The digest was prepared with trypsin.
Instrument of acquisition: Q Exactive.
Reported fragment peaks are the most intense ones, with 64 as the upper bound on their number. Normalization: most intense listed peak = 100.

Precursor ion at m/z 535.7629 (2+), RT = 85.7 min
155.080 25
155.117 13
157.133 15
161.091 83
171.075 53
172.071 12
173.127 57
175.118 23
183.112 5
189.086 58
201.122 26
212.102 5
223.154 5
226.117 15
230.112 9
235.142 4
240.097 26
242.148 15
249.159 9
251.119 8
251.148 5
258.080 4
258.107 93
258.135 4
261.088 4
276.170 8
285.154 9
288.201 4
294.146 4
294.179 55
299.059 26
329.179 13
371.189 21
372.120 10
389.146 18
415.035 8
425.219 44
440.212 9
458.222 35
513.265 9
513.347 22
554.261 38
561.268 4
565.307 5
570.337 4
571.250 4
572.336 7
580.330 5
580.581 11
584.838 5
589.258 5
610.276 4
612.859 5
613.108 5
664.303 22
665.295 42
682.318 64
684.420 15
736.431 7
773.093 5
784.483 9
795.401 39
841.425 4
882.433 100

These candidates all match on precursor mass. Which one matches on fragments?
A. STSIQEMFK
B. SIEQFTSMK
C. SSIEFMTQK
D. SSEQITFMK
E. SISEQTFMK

A, which is STSIQEMFK. How many b and y ions does each candidate match? 7 for A, 3 for B, 0 for C, 1 for D and 2 for E.

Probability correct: 0.99
Fragment matches: 161.091 [a2], 171.075 [b2-H2O], 173.127 [internal SI-CO], 183.112 [internal SI-H2O], 189.086 [b2], 201.122 [internal SI], 242.148 [internal IQ], 258.107 [b3-H2O], 261.088 [internal EM], 276.170 [y2-H2O], 294.179 [y2], 329.179 [internal SIQ], 371.189 [b4-H2O], 389.146 [internal QEM], 425.219 [y3], 458.222 [internal SIQE], 554.261 [y4], 664.303 [y5-H2O], 665.295 [y5-NH3], 682.318 [y5], 795.401 [y6], 882.433 [y7]